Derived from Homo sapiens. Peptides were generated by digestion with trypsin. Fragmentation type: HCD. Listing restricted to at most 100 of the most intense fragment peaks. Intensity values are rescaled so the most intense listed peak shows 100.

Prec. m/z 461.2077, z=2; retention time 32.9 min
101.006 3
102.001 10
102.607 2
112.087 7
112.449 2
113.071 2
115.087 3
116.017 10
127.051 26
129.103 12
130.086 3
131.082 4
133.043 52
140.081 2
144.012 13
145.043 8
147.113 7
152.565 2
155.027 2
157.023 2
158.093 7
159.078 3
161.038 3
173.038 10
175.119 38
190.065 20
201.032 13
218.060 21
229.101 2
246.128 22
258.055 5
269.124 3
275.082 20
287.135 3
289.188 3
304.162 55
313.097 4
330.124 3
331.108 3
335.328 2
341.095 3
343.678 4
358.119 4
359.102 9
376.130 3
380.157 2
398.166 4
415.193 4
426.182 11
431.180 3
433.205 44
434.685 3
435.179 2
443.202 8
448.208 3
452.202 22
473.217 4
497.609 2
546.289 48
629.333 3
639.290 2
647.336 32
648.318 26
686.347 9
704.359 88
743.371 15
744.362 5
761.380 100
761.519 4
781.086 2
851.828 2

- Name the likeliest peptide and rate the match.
  C(+57.02)GGTLEER [85%] / C(+57.02)GGTLQ(+0.98)ER [5%]

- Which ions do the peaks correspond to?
  175.12: y1; 304.16: y2; 433.21: y3; 546.29: y4; 647.34: y5; 704.36: y6; 761.38: y7; 218.06: b2; 275.08: b3; 376.13: b4; 158.09: y1-NH3; 287.14: y2-NH3; 415.19: y3-H2O; 686.35: y6-H2O; 343.68: y6-H2O^2; 743.37: y7-H2O; 358.12: b4-H2O; 133.04: a1; 190.07: a2; 452.20: parent-H2O^2; 131.08: GT-CO internal; 159.08: GT internal; 112.09: immonium R-NH3

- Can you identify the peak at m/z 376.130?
  The annotation at m/z 376.130 is b4, which stands for the first 4 residues (CGGT), charge 1+.